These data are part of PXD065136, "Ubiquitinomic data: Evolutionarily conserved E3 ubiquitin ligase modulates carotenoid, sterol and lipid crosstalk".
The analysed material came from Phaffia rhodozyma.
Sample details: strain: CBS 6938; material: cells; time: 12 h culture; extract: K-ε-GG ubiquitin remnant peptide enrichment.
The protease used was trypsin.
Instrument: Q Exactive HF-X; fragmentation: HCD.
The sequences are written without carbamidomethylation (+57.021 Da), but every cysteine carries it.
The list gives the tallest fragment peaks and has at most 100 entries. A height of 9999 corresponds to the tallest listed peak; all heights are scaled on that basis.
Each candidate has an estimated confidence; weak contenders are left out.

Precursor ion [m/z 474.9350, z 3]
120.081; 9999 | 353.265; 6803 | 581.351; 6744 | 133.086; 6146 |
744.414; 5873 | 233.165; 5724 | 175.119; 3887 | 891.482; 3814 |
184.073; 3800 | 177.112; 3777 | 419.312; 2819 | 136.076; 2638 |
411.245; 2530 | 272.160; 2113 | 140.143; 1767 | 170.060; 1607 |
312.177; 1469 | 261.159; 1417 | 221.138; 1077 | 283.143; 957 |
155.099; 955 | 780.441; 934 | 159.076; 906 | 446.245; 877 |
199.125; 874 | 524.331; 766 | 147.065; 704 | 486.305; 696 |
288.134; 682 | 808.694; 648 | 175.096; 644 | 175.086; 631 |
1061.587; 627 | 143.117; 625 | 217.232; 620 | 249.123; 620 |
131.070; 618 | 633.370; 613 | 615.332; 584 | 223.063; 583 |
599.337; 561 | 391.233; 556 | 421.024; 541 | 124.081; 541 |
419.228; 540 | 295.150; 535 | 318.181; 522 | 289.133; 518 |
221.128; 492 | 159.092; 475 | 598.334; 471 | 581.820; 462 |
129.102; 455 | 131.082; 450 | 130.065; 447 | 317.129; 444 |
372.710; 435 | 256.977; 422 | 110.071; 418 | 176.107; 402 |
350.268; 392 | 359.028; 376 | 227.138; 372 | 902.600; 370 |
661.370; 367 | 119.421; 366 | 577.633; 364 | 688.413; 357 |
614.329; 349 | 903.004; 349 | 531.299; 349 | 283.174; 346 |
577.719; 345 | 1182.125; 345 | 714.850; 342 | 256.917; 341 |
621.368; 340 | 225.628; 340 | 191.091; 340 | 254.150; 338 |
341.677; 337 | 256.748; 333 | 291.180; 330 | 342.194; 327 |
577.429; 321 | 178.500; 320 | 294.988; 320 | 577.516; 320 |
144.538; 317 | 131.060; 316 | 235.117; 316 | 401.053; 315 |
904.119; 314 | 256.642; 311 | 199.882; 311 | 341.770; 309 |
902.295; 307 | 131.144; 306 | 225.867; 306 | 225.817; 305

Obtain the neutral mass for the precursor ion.
1421.783 Da, calculated as (m/z − 1.00728) × 3.

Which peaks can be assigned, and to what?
[(110.071, "immonium H"), (120.081, "immonium F"), (131.082, "internal TG-CO"), (136.076, "immonium Y"), (159.076, "internal TG"), (175.119, "y1"), (221.128, "internal FT-CO"), (233.165, "a2"), (249.123, "internal FT"), (254.150, "internal TGL-H2O"), (261.159, "b2"), (272.160, "internal TGL"), (291.180, "y5++"), (295.150, "y2-NH3"), (312.177, "y2"), (318.181, "internal GLF"), (372.710, "y6++"), (391.233, "a4"), (411.245, "y3"), (419.228, "b4"), (446.245, "y7++"), (524.331, "y4"), (531.299, "y9++"), (581.351, "y5"), (581.820, "y10++"), (661.370, "b6-H2O"), (744.414, "y6"), (891.482, "y7"), (1061.587, "y9")]

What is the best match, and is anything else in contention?
1. LFTGLFYGIVHR - 0.99

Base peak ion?
The ion immonium F accounts for m/z 120.081: the immonium ion of phenylalanine.

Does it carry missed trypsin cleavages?
Missed sites: 0.

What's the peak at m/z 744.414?
The signal at m/z 744.414 is annotated y6: the last 6 residues (YGIVHR), charge 1+.

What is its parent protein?
ATP synthase F(0) complex subunit e, mitochondrial (A0A0F7SNT5), residues 14 to 25.